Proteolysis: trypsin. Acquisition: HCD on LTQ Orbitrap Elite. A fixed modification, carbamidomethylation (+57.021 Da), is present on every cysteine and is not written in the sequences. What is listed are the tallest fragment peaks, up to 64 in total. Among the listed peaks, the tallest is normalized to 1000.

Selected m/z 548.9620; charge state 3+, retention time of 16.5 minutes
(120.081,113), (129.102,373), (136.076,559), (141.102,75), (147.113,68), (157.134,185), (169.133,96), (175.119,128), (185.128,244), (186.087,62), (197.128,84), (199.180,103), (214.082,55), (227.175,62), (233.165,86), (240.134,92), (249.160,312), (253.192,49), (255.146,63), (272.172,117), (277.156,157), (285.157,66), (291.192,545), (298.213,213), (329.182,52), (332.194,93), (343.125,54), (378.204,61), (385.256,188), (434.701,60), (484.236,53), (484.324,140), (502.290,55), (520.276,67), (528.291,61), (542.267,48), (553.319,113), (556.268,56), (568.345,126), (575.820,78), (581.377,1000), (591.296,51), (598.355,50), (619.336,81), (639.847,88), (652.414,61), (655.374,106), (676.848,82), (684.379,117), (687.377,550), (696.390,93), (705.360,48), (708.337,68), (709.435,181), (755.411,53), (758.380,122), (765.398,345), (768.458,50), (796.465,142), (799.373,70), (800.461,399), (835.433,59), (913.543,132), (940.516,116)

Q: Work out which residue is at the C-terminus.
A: It is arginine (R).

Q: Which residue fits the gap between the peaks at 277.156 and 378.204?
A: Delta = 101.048; match: threonine (T) (residue mass 101.048).

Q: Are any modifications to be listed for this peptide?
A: No, nothing to report.

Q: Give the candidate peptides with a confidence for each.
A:
1. YLTAAGQGSSGAPVLPR: high

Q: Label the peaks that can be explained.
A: 581.377: y5, 136.076: immonium Y, 291.192: y5++, 249.160: a2, 385.256: y3, 709.435: y7, 277.156: b2, 796.465: y8, 484.324: y4, 175.119: y1, 272.172: y2, 940.516: y10, 169.133: PV-CO internal, 197.128: PV internal, 520.276: b5, 255.146: y2-NH3, 186.087: GQ internal, 378.204: b3, 652.414: y6, 705.360: b7
Probable second peptide in the scan: ALILGQAVNAK, 2+, precursor 549.34. Ions: 147.113: y1, 185.128: b2, 298.213: b3, 332.194: y3, 687.377: y7, 800.461: y8, 913.543: y9